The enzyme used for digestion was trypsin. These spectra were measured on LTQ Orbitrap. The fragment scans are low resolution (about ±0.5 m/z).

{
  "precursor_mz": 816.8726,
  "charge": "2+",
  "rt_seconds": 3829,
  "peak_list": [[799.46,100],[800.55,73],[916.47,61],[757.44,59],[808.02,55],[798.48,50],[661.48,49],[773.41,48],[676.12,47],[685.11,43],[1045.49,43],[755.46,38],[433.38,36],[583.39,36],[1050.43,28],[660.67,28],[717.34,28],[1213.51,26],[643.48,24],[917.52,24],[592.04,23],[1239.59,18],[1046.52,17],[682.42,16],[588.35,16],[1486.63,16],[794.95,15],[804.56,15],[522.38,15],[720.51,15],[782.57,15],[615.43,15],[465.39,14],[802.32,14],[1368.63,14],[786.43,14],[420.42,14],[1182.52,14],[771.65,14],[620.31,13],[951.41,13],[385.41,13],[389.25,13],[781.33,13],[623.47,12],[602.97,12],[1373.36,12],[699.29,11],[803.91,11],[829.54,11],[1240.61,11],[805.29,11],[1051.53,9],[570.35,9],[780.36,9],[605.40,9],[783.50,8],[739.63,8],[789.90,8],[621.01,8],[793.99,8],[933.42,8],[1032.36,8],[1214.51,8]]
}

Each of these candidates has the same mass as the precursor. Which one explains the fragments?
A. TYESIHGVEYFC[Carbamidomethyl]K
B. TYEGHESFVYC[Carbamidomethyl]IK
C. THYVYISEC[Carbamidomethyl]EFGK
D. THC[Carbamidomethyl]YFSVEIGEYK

(B)

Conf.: confident
Fragment assignments:
y4+: 583.39
y5+: 682.42
y6+: 829.54
y7+: 916.47
y8+: 1045.49
y9+: 1182.52
y9++: 592.04
y10+: 1239.59
y10++: 620.31
y11+: 1368.63
y11++: 685.11
b5+: 588.35
b6+: 717.34
b8+: 951.41
b9+: 1050.43
b10+: 1213.51
b12+: 1486.63
b6-H2O+: 699.29
b8-H2O+: 933.42
b9-H2O+: 1032.36
precursor-H2O++: 808.02
y7+ isotope: 917.52
y8+ isotope: 1046.52
b9+ isotope: 1051.53
b10+ isotope: 1214.51
y10+ isotope: 1240.61